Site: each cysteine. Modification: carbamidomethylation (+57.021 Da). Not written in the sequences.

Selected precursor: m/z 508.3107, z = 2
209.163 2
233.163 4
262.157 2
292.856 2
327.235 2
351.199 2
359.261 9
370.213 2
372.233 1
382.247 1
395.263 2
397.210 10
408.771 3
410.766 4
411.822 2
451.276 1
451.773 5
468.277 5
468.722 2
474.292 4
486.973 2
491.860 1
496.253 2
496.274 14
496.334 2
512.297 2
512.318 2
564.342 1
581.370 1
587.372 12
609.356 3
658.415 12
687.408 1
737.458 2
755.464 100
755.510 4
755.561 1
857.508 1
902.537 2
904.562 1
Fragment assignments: 755.46 y7 | 496.27 internal-PAIDV | 587.37 y5 | 658.42 y6 | 397.21 internal-PAID | 359.26 y3 | 451.77 y8++ | 233.16 a2 | 474.29 y4 | 609.36 internal-PAIDVL | 737.46 y7-H2O | 902.54 y8
Proposed peptides:
  IFPAIDVLK [0.99]
Modifications: none
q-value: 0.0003
From protein: Transcription termination factor Rho (rho, A0A0H3CG88)
Organism: Caulobacter vibrioides
Neutral mass: 1014.607 Da
Order not shown by the fragments: V7-K9

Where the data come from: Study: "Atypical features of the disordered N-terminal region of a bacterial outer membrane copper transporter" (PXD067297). Sample source (organism): Caulobacter vibrioides NA1000. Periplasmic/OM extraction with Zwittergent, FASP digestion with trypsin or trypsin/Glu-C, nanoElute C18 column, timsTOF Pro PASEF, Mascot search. Experimental condition: strain: NA1000; medium: PYE. Digestion of the proteins employed trypsin. Tandem mass spectra were obtained on timsTOF Pro.